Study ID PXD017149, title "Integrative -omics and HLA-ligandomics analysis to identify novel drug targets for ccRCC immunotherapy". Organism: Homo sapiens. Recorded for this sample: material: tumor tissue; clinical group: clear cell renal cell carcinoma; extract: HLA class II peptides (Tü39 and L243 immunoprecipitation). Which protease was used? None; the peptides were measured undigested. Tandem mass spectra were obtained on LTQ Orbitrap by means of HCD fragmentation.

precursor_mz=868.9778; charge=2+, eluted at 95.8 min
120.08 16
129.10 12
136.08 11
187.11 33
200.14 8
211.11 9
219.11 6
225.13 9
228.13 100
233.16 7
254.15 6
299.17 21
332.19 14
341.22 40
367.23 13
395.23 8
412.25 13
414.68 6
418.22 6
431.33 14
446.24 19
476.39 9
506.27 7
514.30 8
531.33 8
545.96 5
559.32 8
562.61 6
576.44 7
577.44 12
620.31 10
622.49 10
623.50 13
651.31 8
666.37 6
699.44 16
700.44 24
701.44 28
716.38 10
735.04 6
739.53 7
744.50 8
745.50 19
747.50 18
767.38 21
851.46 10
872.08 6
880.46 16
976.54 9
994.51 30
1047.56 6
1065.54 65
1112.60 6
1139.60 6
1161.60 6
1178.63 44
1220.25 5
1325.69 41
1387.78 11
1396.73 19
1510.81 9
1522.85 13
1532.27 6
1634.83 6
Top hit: LNLAFIANLFNRYPA - 99%
Mods: none | Molecular formula: C83H125N21O20 | Theoretical neutral mass: 1735.9410 Da | Precursor error: +0.0 ppm | Intensity explained: 62% | Bonds covered: 12 of 14 | Organism: Homo sapiens | Order not fixed by the main ion series: L1-N2, P14-A15
Matched peaks:
120.08  imm. F
136.08  imm. Y
187.11  y2
200.14  a2
211.11  b2-NH3
219.11  int. AF
228.13  b2
299.17  int. NLA
332.19  int. LAF
341.22  b3
395.23  b4-NH3
412.25  b4
418.22  int. FNR
446.24  int. NLAF
506.27  y4
531.33  a5
559.32  b5
620.31  y5
767.38  y6
880.46  y7
994.51  y8
1065.54  y9
1161.60  y10-NH3
1178.63  y10
1325.69  y11
1387.78  b12
1396.73  y12